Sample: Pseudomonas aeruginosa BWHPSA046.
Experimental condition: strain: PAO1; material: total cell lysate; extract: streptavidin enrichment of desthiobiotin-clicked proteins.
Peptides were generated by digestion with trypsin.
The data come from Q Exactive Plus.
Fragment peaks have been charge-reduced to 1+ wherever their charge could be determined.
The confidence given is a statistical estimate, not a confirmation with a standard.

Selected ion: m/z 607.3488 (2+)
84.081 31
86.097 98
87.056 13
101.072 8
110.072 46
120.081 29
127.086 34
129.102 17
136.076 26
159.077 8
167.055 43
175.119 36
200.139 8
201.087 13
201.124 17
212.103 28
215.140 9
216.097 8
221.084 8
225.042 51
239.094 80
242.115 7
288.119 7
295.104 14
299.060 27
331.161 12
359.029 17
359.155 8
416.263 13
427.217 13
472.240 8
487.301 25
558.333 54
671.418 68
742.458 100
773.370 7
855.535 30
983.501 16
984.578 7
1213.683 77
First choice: ASAELALAALQR - 99%
Modified residues: none
Calculated mass: 1212.6826 Da
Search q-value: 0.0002
Organism: Pseudomonas aeruginosa
Precursor neutral mass: 1212.683 Da
Order not shown by the fragments: A1-S2, L10-Q11
Assigned peaks:
84.081 31 (n/a)
86.097 98 (L/I immonium)
87.056 13 (n/a)
101.072 8 (Q immonium)
110.072 46 (n/a)
120.081 29 (n/a)
127.086 34 (n/a)
129.102 17 (n/a)
136.076 26 (n/a)
159.077 8 (b2)
167.055 43 (n/a)
175.119 36 (y1)
200.139 8 (n/a)
201.087 13 (internal AE)
201.124 17 (n/a)
212.103 28 (b3-H2O)
215.140 9 (n/a)
216.097 8 (n/a)
221.084 8 (n/a)
225.042 51 (n/a)
239.094 80 (n/a)
242.115 7 (n/a)
288.119 7 (internal SAE)
295.104 14 (n/a)
299.060 27 (n/a)
331.161 12 (a4)
359.029 17 (n/a)
359.155 8 (b4)
416.263 13 (y3)
427.217 13 (n/a)
472.240 8 (b5)
487.301 25 (y4)
558.333 54 (y5)
671.418 68 (y6)
742.458 100 (y7)
773.370 7 (n/a)
855.535 30 (y8)
983.501 16 (n/a)
984.578 7 (y9)
1213.683 77 (prec)